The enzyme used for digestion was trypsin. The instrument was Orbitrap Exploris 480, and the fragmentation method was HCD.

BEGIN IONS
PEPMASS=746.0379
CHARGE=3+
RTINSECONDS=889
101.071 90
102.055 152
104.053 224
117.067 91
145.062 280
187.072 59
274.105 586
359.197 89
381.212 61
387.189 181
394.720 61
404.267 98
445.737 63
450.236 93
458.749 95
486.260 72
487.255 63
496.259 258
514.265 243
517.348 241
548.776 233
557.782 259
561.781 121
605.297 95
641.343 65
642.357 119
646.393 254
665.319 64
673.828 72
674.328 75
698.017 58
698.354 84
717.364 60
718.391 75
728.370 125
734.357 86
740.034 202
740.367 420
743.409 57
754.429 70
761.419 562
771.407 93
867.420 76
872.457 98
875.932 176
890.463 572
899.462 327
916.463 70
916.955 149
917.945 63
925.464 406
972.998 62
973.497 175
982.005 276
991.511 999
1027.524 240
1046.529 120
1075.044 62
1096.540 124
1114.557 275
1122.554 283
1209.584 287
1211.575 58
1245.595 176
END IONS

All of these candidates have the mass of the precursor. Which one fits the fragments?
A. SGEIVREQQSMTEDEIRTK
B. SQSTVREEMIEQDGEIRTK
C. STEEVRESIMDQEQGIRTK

SGEIVREQQSMTEDEIRTK, candidate A. Matching the b and y ions to the spectrum gives 32 for A, 6 for B and 3 for C.

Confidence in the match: almost certain, 99%
Fragment annotation:
y8: 991.511
b3: 274.105
y7: 890.463
y6: 761.419
precursor-17(3+): 740.367
y15(2+): 925.464
b8: 899.462
y10: 1209.584
y9: 1122.554
b2: 145.062
y16(2+): 982.005
b10: 1114.557
b10(2+): 557.782
y8(2+): 496.259
y5: 646.393
b9(2+): 514.265
y4: 517.348
b9: 1027.524
b10-18(2+): 548.776
imm M: 104.053
precursor-18(3+): 740.034
b4: 387.189
b11: 1245.595
y14(2+): 875.932
y8-18: 973.497
imm E: 102.055
y15-17(2+): 916.955
b10-18: 1096.540
y9(2+): 561.781
y17(2+): 1046.529
b6: 642.357
y3: 404.267
y7-18: 872.457
y10(2+): 605.297
b7: 771.407
b8(2+): 450.236
a2: 117.067
imm Q: 101.071
a4: 359.197
y17(3+) isotope: 698.354
y14-17(2+): 867.420
b12(2+) isotope: 674.328
b5: 486.260
b12(2+): 673.828
y15-18(2+): 916.463
b12-17(2+): 665.319
y7(2+): 445.737
y8-18(2+): 487.255
y18(2+): 1075.044
y16-18(2+): 972.998
y6(2+): 381.212
GE internal: 187.072
y17(3+): 698.017
y6-18: 743.409